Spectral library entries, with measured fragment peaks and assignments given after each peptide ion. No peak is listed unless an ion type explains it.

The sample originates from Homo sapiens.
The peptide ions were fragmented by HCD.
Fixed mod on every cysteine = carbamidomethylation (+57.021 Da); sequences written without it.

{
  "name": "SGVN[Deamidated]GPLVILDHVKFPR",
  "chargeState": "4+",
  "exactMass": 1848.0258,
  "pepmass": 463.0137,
  "peaks": [[110.071, 0.64, "H immonium"], [117.066, 0.18, "a_2"], [120.081, 0.56, "F immonium"], [145.060, 0.21, "b_2"], [175.118, 0.31, "y_1"], [183.148, 0.31, "int(PL-CO)"], [185.164, 0.45, "int(LV-CO)"], [211.143, 0.21, "int(PL)"], [213.159, 0.24, "int(LV)"], [253.092, 0.30, "int(DH)"], [272.171, 0.33, "y_2"], [366.176, 0.26, "int(LDH)"], [392.234, 0.67, "y_6²⁺"], [416.176, 0.36, "b_5"], [419.238, 0.38, "y_3"], [449.747, 0.33, "y_7²⁺"], [497.283, 0.19, "y_8-H2O²⁺"], [506.289, 0.53, "y_8²⁺"], [547.333, 1.00, "y_4"], [562.830, 0.67, "y_9²⁺"], [612.363, 0.35, "y_10²⁺"], [626.310, 0.18, "b_7"], [646.401, 0.66, "y_5"], [783.458, 0.46, "y_6"], [898.485, 0.38, "y_7"], [1011.567, 0.28, "y_8"]]
}
Probability: 0.99